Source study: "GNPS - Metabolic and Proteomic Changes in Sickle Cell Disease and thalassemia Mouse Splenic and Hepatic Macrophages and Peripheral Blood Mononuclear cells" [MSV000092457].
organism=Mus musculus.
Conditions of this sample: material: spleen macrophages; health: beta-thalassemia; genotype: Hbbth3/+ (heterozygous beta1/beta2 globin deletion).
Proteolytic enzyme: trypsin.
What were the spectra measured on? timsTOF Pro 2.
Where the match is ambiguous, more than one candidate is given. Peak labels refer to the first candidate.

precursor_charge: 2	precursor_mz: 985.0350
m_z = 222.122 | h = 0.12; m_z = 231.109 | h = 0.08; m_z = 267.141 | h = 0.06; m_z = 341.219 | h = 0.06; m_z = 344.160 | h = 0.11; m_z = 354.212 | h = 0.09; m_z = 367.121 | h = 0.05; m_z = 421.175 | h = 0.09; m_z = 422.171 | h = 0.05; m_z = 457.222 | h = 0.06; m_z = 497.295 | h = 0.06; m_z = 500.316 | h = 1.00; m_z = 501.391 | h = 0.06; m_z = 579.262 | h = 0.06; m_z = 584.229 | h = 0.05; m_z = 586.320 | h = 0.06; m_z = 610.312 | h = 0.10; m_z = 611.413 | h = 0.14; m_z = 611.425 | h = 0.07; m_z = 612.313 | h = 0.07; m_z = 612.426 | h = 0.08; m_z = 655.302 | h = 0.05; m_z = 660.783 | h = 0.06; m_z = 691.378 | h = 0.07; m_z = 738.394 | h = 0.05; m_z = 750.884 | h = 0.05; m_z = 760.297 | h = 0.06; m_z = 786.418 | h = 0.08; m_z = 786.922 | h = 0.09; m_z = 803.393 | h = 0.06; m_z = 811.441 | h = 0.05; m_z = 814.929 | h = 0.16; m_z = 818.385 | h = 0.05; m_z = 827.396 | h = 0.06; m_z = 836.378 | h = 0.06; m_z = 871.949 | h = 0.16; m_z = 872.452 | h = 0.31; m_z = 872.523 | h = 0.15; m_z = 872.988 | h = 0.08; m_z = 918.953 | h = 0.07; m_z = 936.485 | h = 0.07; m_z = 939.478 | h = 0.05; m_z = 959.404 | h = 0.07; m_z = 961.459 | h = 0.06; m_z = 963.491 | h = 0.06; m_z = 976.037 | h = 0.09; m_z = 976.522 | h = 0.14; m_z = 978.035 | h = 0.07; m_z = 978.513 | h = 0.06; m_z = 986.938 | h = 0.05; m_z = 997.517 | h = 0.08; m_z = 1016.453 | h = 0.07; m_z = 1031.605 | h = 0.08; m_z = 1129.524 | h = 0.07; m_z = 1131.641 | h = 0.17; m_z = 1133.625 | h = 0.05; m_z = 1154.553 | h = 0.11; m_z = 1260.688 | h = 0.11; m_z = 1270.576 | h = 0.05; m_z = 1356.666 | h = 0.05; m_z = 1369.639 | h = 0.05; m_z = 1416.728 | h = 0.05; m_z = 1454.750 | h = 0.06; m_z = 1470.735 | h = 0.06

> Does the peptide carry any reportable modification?
No, there is none to report.

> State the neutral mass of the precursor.
Subtract 1.00728 from the m/z and multiply the result by 2: 1968.055 Da.

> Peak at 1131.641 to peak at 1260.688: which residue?
The two peaks differ by 129.047; this matches glutamate (E), residue mass 129.043.

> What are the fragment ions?
500.316 is y4, 872.523 is y8, 1131.641 is y11 +TGT, 1260.688 is y12 +E, 786.418 is y15++ +PDV, 814.929 is y16++ +G, 871.949 is y17++ +N, 341.219 is b3 +LLN, 939.478 is b9, 1356.666 is b14, 691.378 is b7-H2O, 976.037 is p-H2O++, 976.522 is p-NH3++, 354.212 is internal-PQK, 786.922 is y15++ 13C, 872.452 is y17++ 13C

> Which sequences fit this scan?
LLNGPDVETGTSTAIPQKK
Estimated probability: 99%

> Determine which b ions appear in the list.
b3, b9 and b14.

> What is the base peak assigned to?
Ion y4 is the peak at m/z 500.316: the last 4 residues (PQKK), charge 1+.